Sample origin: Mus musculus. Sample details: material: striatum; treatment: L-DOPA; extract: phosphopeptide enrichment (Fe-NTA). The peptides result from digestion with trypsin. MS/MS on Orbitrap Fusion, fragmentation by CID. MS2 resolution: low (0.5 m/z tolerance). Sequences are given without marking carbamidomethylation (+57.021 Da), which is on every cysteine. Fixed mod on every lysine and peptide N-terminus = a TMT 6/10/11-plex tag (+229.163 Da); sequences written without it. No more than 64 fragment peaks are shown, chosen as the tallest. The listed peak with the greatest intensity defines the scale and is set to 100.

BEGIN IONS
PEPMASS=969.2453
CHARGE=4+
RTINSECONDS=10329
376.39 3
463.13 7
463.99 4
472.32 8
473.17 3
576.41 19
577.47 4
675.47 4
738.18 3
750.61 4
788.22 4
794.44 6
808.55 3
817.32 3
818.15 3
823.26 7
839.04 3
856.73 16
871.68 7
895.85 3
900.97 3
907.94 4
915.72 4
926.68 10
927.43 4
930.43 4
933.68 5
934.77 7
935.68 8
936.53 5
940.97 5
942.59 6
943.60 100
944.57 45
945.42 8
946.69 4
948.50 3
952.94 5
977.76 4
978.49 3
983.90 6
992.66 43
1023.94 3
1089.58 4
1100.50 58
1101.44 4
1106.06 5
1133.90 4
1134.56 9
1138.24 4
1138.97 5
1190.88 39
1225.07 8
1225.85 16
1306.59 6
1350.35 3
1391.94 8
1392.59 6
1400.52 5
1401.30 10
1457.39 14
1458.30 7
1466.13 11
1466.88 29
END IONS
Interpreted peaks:
ion	m/z
y_1	376.39
y_7^2	472.32
y_3	576.41
y_3+i	577.47
y_4	675.47
b_10^2	856.73
y_7-NH3 or b_12-H2O^2	926.68
y_7	943.60
y_7+i	944.57
b_13^2	992.66
b_17^2	1190.88
b_18-H2O^2	1225.07
b_22-H2O^2	1457.39
b_22^2 or b_23-H3PO4^2	1466.13
Possible peptides:
#1 IS[+79.9663]LNDDEEEKGTNPEGLSYSTLPGNVISK (tentative)
#2 ISLNDDEEEKGTNPEGLSYS[+79.9663]TLPGNVISK (doubtful)
#3 ISLNDDEEEKGTNPEGLS[+79.9663]YSTLPGNVISK (doubtful)
#4 ISLNDDEEEKGT[+79.9663]NPEGLSYSTLPGNVISK (doubtful)